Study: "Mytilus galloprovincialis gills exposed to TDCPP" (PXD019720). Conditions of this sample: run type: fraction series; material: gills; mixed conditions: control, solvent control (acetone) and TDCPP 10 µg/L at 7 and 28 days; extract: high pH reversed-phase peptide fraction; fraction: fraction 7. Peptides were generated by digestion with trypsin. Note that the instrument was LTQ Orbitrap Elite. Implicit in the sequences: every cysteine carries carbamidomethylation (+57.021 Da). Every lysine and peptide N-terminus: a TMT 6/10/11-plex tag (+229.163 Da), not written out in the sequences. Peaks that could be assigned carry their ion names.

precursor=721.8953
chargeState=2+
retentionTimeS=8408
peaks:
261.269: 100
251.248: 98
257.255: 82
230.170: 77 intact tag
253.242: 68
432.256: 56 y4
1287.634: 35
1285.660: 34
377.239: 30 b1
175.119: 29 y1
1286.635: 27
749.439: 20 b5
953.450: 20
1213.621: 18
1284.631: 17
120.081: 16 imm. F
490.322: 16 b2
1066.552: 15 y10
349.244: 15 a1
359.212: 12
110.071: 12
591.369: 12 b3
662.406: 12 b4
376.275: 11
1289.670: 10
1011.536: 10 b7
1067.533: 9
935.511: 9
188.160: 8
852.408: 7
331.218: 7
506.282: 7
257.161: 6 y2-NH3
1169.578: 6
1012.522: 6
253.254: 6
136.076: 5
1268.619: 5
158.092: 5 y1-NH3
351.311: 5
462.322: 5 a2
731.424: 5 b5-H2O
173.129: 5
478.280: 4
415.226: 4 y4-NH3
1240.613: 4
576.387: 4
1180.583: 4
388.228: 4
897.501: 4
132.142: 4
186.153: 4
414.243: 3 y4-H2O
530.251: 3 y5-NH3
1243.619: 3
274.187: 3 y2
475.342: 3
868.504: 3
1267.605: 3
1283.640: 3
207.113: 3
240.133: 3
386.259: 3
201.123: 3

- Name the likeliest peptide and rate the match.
  1. FITASFDGTVR - 99%

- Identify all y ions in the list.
  y1, y2, y4 and y10.

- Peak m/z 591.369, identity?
  It is b3 at m/z 591.369: the first 3 residues (FIT), charge 1+.